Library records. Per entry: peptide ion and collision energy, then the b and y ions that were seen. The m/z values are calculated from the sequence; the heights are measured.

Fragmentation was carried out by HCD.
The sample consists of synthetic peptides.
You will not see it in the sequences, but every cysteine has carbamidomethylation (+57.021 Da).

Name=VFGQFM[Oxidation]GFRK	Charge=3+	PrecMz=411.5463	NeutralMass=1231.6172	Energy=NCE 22
m/z|Height|annotation
147.113|6|y1
247.144|75|b2
254.156|1|y4++
303.214|7|y2
304.166|3|b3
327.673|4|y5++
401.207|40|y6++
432.224|2|b4
450.282|4|y3
465.237|24|y7++
493.747|999|y8++
507.304|32|y4
543.763|1|b9++
567.282|833|y9++
579.293|3|b5
654.339|17|y5
801.408|28|y6
929.466|1|y7
986.488|2|y8

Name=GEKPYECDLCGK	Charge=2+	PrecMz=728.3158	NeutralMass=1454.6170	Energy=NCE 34
m/z|Height|annotation
147.113|120|y1
187.071|60|b2
204.134|192|y2
315.166|37|b3
364.165|273|y3
412.219|34|b4
477.249|190|y4
571.236|198|y9++
592.276|77|y5
635.284|168|y10++
752.307|143|y6
881.349|171|y7
979.383|35|b8
1044.412|195|y8
1092.467|35|b9
1141.465|999|y9

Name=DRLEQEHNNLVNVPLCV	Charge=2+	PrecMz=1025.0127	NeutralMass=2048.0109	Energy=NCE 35
m/z|Height|annotation
272.135|18|b2
278.117|929|y2
385.219|15|b3
391.201|70|y3
488.254|776|y4
511.736|237|b8++
514.262|83|b4
568.758|999|b9++
587.322|63|y5
625.300|702|b10++
642.321|63|b5
674.834|285|b11++
731.855|718|b12++
771.363|145|b6
781.390|227|b13++
829.916|25|b14++
886.458|14|b15++
908.422|133|b7
1022.465|65|b8
1136.508|87|b9
1249.592|67|b10
1348.660|59|b11
1462.703|100|b12
1561.772|33|b13

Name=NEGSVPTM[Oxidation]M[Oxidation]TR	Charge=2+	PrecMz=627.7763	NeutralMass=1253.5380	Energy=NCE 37
m/z|Height|annotation
175.119|102|y1
244.093|945|b2
276.167|30|y2
301.114|236|b3
384.673|283|y6++
388.146|273|b4
423.202|37|y3
506.234|33|y9++
570.237|39|y4
671.285|84|y5
768.338|999|y6
867.406|75|y7
1011.460|141|y9

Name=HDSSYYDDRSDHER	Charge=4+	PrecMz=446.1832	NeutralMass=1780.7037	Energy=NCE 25
m/z|Height|annotation
175.119|64|y1
221.114|73|y3++
253.093|78|b2
267.132|38|y6+++
304.162|57|y2
305.474|245|y7+++
343.816|46|y8+++
398.171|263|y9+++
400.194|90|y6++
427.157|336|b4
441.220|126|y3
452.525|45|y10+++
457.707|292|y7++
515.221|999|y8++
590.221|319|b5
596.753|948|y9++
671.253|37|b11++
678.284|108|y10++
721.800|53|y11++
753.284|36|b6
868.311|48|b7

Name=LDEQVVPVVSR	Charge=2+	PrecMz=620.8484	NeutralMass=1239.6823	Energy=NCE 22
m/z|Height|annotation
175.119|8|y1
229.118|93|b2
262.151|59|y2
279.174|14|y5++
328.708|3|y6++
358.161|90|b3
361.219|35|y3
442.272|37|y8++
460.288|12|y4
486.219|172|b4
506.793|112|y9++
557.341|999|y5
564.306|16|y10++
585.288|312|b5
656.409|623|y6
684.356|245|b6
755.477|289|y7
781.409|5|b7
880.477|10|b8
883.536|96|y8
979.546|13|b9
1012.579|28|y9
1066.578|2|b10
1127.605|15|y10

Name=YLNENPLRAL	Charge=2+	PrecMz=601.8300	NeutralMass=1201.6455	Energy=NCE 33
m/z|Height|annotation
132.102|27|y1
203.139|19|y2
277.155|201|b2
285.192|29|y5++
342.214|15|y6++
359.240|88|y3
391.198|95|b3
472.324|37|y4
520.240|27|b4
569.377|709|y5
634.283|13|b5
683.420|419|y6
812.462|268|y7
926.505|999|y8
1000.521|14|b8
1039.589|123|y9
1071.558|12|b9

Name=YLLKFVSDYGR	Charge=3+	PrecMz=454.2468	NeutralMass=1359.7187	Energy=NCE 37
m/z|Height|annotation
175.119|198|y1
198.106|5|y3++
232.140|142|y2
277.155|140|b2
395.204|999|y3
486.251|81|y8++
510.231|201|y4
518.334|12|b4
597.263|507|y5
665.402|55|b5
696.331|374|y6
843.400|743|y7
971.495|112|y8
1084.579|7|y9

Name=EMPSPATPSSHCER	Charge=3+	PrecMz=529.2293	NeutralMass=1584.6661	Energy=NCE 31
m/z|Height|annotation
175.119|11|y1
261.090|51|b2
301.129|19|y4++
304.162|6|y2
344.645|19|y5++
388.161|12|y6++
436.688|248|y7++
464.192|34|y3
487.211|253|y8++
522.730|68|y9++
571.256|999|y10++
601.251|35|y4
614.772|252|y11++
663.299|234|y12++
688.283|30|y5
775.315|47|y6
872.368|575|y7
973.416|104|y8
1044.453|43|y9
1141.505|64|y10
1228.537|11|y11